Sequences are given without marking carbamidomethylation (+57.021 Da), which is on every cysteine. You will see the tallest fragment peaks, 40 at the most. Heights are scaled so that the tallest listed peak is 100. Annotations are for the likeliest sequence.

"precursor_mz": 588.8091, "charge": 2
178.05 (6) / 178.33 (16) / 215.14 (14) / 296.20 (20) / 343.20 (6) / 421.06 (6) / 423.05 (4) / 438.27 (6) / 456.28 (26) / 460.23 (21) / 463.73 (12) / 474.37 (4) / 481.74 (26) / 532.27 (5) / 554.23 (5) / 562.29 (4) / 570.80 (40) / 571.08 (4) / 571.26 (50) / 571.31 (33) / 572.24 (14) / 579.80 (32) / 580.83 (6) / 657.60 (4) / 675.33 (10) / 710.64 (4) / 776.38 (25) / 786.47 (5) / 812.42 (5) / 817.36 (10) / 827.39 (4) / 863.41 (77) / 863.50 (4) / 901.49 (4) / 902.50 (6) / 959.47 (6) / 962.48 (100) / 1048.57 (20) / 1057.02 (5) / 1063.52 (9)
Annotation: 675.33 is y_6, 776.38 is y_7, 863.41 is y_8, 962.48 is y_9, 481.74 is y_9++, 1063.52 is y_10, 532.27 is y_10++, 215.14 is b_2, 959.47 is b_9, 296.20 is b_3-H2O, 812.42 is b_8-H2O, 579.80 is precursor-H2O++
Matches:
- ITVSTNDVEAK [very high]
Molecular formula: C49H85N13O20
Precursor error: +0.2 ppm
Observed mass: 1175.604 Da

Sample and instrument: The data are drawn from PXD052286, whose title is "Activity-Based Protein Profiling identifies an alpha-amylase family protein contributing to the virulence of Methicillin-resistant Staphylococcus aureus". The sample under study is from Staphylococcus aureus. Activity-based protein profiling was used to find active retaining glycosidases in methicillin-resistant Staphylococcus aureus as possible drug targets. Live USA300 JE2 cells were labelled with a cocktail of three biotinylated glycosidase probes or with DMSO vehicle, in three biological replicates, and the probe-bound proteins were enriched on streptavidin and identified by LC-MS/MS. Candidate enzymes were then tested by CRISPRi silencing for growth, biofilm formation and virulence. Sample details: strain: USA300 JE2; material: cells; medium: tryptic soy agar with 100 mM MgCl2; time: 24 h growth; extract: streptavidin enrichment of probe-labelled proteins. Cleaved with trypsin. Data were collected with CID fragmentation on LTQ Orbitrap.